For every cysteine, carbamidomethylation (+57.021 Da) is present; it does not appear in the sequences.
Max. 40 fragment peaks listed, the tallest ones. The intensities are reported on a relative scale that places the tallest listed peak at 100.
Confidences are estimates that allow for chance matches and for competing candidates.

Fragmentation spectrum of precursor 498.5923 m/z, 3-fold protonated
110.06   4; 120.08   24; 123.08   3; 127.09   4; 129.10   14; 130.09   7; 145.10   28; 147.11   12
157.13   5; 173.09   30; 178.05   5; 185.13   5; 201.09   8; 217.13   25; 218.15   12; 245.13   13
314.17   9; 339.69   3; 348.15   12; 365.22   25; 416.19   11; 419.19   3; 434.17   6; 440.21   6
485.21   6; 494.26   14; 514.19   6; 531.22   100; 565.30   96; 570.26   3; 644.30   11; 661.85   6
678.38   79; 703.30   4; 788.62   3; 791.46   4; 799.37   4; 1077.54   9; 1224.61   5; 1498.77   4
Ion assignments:
- 147.11: y(1)
- 218.15: y(2)
- 365.22: y(3)
- 494.26: y(4)
- 565.30: y(5)
- 678.38: y(6)
- 339.69: y(6)²⁺
- 791.46: y(7)
- 1077.54: y(10)
- 1224.61: y(11)
- 173.09: b(2)
- 703.30: b(7)
- 129.10: y(1)-H2O
- 130.09: y(1)-NH3
- 570.26: b(6)-H2O
- 145.10: a(2)
- 157.13: internal LA-CO
- 185.13: internal LA
- 201.09: internal AE
- 217.13: internal PF-CO
- 245.13: internal PF
- 314.17: internal LAE
- 348.15: internal AEF
- 416.19: internal PFGN
- 419.19: internal AEFA
- 434.17: internal FGND
- 531.22: internal PFGND
- 644.30: internal PFGNDL
- 120.08: imm(F)
Top hit: ATPFGNDLLAEFAK
Confidence: confident
PTMs: none | Chemical formula: C69H104N16O21 | Calculated mass: 1492.7562 Da | Explained intensity: 92% | Cleavages seen: 10 of 13 | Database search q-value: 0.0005 | Stretches of unproven order: A1-T2, G5-D7

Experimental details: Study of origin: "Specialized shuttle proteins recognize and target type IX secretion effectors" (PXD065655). Species of origin: Flavobacterium johnsoniae. Sample conditions: strain: CJ1827 (streptomycin-resistant derivative of ATCC 17061); material: cell lysate; medium: Casitone Yeast Extract (CYE); extract: anti-GFP co-immunoprecipitation after DSSO cross-linking. The sample was digested using trypsin. Data acquired on Q Exactive Plus. These are deconvoluted peaks, so an ion of higher charge, the precursor included, can appear at its 1+ m/z.